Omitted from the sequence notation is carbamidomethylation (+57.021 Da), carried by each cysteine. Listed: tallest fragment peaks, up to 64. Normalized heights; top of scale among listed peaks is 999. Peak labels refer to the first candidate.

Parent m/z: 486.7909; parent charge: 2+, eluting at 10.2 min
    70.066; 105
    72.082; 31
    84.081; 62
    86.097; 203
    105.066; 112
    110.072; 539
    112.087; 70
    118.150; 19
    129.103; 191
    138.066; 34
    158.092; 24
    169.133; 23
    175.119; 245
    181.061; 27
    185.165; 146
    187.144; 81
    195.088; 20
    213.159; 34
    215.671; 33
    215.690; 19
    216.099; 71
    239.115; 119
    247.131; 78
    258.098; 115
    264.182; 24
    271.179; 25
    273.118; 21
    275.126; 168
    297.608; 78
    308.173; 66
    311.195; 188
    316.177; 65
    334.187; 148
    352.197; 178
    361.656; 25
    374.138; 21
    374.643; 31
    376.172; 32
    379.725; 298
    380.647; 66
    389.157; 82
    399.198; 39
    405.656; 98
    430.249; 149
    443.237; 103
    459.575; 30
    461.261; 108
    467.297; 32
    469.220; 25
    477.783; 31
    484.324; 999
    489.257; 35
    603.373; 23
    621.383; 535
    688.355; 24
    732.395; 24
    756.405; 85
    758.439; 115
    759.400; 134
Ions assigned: {"484.324": "y4", "110.072": "H immonium", "621.383": "y5", "379.725": "y6^2", "175.119": "y1", "86.097": "L/I immonium", "311.195": "y5^2", "352.197": "b3", "275.126": "internal HH", "430.249": "y7^2", "334.187": "b3-H2O", "185.165": "internal VL-CO", "239.115": "internal TH", "758.439": "y6", "461.261": "a4", "70.066": "P immonium", "187.144": "a2", "247.131": "internal HH-CO", "112.087": "R-NH3 immonium", "489.257": "b4", "213.159": "internal VL", "467.297": "y4-NH3", "376.172": "internal THH", "72.082": "V immonium", "477.783": "precursor-H2O^2", "271.179": "y2-NH3", "158.092": "y1-NH3"}
ID: ITHHPVLR, confident, 99%
Modified residues: none | Formula: C44H73N15O10 | Calculated mass: 971.5665 Da | Precursor mass error: +0.8 ppm | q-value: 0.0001 | Source protein: Golgi phosphoprotein 3 (GPP34) (FRAAL4814, Q0RGD3) | Location: 119-126 | Precursor neutral mass: 971.567 Da | Stretches of unproven order: P5-L7

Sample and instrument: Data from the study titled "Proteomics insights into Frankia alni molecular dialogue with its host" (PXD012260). Origin (species): Frankia alni ACN14a. Conditions of this sample: strain: ACN14a. Digestion protease: trypsin. Tandem mass spectra were obtained on Q Exactive.